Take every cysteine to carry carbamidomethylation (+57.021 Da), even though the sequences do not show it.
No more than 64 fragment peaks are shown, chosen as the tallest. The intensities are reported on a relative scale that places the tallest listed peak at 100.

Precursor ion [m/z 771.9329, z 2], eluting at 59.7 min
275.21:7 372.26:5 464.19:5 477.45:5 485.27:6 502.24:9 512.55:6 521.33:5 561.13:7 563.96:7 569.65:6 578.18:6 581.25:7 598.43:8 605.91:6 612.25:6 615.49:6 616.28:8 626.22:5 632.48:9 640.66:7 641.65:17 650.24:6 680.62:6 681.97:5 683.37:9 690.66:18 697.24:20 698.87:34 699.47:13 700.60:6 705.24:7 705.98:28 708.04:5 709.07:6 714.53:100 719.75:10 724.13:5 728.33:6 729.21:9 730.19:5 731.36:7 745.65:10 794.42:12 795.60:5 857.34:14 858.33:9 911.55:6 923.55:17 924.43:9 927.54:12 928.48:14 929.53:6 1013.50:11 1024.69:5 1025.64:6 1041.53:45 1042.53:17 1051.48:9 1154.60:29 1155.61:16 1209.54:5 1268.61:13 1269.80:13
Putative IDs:
* DSRKEIQAILNKQ, probability 0.99
PTMs: none | Elemental formula: C65H115N21O22 | Calculated mass: 1541.8526 Da | Precursor error: -0.8 ppm | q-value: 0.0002 | From protein: Phospho-2-dehydro-3-deoxyheptonate aldolase, tyrosine-inhibited (aro4, Q9UT09) | Protein positions: 50-62 | Taxon: Schizosaccharomyces pombe | Measured neutral mass: 1541.851 Da
Peak labels:
275.21  y(2)
502.24  y(4)
927.54  y(8)
464.19  y(8)++
714.53  y(12)++
616.28  b(5)
729.21  b(6)
857.34  b(7)
928.48  b(8)
1041.53  b(9)
1154.60  b(10)
1268.61  b(11)
698.87  b(12)++
485.27  y(4)-NH3
911.55  b(8)-NH3
1013.50  a(9)
730.19  b(6) iso1
858.33  b(7) iso1
929.53  b(8) iso1
1042.53  b(9) iso1
1155.61  b(10) iso1
1269.80  b(11) iso1

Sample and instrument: The sample material stems from Schizosaccharomyces pombe OY26. Cleaved with Asp-N. Mass spectrometer: LTQ Orbitrap Elite. Fragmentation method: CID. Fragment masses are of low resolution, good to about 0.5 m/z.